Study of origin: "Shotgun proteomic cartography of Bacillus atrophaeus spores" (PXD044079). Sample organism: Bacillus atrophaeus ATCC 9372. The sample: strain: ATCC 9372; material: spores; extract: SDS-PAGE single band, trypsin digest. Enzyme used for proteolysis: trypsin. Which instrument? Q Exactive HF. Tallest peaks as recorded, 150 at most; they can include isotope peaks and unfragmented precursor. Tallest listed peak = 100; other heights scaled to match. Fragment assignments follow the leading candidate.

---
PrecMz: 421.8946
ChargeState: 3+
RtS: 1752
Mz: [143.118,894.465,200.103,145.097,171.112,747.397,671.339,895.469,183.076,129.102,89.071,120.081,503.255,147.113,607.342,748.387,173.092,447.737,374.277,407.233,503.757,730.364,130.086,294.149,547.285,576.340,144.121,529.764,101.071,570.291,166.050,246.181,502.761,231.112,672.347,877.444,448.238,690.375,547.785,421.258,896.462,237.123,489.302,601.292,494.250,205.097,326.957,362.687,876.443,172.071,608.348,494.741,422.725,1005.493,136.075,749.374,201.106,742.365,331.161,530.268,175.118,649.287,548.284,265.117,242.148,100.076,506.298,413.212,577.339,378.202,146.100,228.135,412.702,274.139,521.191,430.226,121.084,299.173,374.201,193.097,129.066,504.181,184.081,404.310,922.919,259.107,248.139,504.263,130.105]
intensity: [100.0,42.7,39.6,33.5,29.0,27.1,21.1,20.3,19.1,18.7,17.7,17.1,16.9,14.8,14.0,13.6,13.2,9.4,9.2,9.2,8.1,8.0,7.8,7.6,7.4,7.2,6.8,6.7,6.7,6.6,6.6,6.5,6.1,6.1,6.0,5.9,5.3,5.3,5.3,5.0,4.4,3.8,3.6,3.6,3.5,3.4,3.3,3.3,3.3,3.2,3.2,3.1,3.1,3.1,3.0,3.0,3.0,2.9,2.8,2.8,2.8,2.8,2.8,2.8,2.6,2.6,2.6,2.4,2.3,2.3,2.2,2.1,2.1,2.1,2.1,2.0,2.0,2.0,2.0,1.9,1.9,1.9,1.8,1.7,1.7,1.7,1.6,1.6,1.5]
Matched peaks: 143.118 (a2) | 894.465 (y8) | 200.103 (internal AQ) | 171.112 (b2) | 747.397 (y7) | 895.469 (y8 isotope) | 129.102 (y1-18) | 120.081 (immonium F) | 503.255 (y9-17^2) | 147.113 (y1) | 447.737 (y8^2) | 374.277 (y3) | 503.757 (y9-17^2 isotope) | 730.364 (y7-17) | 130.086 (y1-17) | 547.285 (y10^2) | 576.340 (y5) | 144.121 (a2 isotope) | 101.071 (immonium Q) | 246.181 (y2) | 502.761 (y9-18^2) | 877.444 (y8-17) | 448.238 (y8^2 isotope) | 690.375 (y6) | 547.785 (y10^2 isotope) | 489.302 (y4) | 205.097 (internal FG) | 172.071 (internal GN) | 1005.493 (y9-17) | 201.106 (internal AQ isotope) | 331.161 (internal SDK) | 548.284 (y10^2 2nd isotope) | 242.148 (b3) | 577.339 (y5 isotope) | 430.226 (internal SDKV) | 121.084 (immonium F isotope) | 299.173 (internal VAQ) | 374.201 (y7^2) | 504.263 (y9-17^2 2nd isotope) | 130.105 (y1-18 isotope)
Assignment: AVAQFGNSDKVK 99%
Chemical formula: C55H90N16O18
Mass error: +0.1 ppm
Matched intensity: 63%
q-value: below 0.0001
Protein: Membrane serine protease Do (BATR1942_18270, A0ABN3ZEK9)
Residues: 170-181
Organism: Bacillus atrophaeus
Measured neutral mass: 1262.662 Da
Order not fixed by the main ion series: A1-V2
Another precursor seems to contribute: TATYLM(+15.99)K [z=2] - 173.092 (b2) | 274.139 (b3) | 294.149 (y2) | 407.233 (y3) | 570.291 (y4) | 671.339 (y5)